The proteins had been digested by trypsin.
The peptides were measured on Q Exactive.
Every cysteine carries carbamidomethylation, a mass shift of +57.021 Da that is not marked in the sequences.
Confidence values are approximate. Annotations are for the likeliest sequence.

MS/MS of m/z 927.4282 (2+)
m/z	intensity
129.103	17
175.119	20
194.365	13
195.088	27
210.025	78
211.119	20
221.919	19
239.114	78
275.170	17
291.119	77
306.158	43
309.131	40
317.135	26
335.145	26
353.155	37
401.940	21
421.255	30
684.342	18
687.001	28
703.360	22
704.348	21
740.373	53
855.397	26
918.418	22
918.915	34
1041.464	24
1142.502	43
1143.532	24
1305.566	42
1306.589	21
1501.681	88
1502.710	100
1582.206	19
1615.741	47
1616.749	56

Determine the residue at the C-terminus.
Arginine (R).

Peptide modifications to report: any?
Nope.

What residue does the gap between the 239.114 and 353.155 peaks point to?
The distance between the peaks is 114.041, which fits the residue mass of asparagine (N), 114.043.

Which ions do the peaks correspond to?
y1 at 175.119, y3 at 421.255, y6 at 740.373, y7 at 855.397, y9 at 1041.464, y10 at 1142.502, y11 at 1305.566, y13 at 1501.681, y14 at 1615.741, b2 at 239.114, b3 at 353.155, b3-H2O at 335.145, a2 at 211.119, prec-H2O++ at 918.418, prec-NH3++ at 918.915, y14 M+1 at 1616.749

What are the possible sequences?
HTNPVYTADDGFDVFR 0.99